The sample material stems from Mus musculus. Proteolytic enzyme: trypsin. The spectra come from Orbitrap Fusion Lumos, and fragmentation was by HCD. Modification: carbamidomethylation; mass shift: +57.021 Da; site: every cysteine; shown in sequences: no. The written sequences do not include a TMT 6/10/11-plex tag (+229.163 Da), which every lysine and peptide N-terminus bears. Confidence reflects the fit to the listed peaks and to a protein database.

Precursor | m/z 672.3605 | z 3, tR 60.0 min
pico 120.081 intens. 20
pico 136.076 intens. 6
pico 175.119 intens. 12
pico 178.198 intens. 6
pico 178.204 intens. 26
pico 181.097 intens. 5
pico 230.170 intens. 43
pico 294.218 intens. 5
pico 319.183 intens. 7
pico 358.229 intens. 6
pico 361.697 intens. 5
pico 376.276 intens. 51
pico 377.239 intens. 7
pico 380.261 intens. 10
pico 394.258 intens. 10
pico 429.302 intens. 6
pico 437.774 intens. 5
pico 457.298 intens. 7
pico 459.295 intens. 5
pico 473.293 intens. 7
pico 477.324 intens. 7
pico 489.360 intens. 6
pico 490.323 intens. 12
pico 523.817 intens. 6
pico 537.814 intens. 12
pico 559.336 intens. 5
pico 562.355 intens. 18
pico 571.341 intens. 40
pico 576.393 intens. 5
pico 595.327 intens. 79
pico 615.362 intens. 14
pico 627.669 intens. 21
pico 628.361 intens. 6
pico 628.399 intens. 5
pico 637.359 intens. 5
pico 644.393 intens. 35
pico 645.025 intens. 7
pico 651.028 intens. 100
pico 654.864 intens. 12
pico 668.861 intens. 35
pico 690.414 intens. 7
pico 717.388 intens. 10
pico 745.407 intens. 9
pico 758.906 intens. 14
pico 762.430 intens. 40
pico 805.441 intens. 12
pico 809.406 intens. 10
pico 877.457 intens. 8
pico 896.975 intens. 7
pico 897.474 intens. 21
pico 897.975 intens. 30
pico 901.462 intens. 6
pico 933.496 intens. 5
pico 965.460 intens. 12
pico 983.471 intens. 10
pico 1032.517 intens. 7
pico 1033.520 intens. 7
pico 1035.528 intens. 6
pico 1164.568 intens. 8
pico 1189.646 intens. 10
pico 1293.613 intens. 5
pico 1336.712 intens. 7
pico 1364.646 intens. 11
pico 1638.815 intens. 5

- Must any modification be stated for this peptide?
  Affirmative: oxidation on M10.

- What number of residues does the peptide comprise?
  Length: 13 residues.

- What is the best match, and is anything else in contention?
  KAESAEDFPM[Oxidation]LFR
Confidence in the match: 99%

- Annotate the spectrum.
  651.028  precursor-CH4SO+++
595.327  b7++
230.170  cleaved tag
762.430  y6-CH4SO
668.861  b8++
120.081  F immonium
615.362  y5-CH4SO
175.119  y1
537.814  b6++
1364.646  y12-CH4SO
394.258  b3++
1189.646  b7
809.406  y6-NH3
717.388  b9++
1164.568  y10-CH4SO
877.457  y7-CH4SO
473.293  b5++
1336.712  b8
1293.613  y11-CH4SO
294.218  b1++
437.774  b4++

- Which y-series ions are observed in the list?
  y1.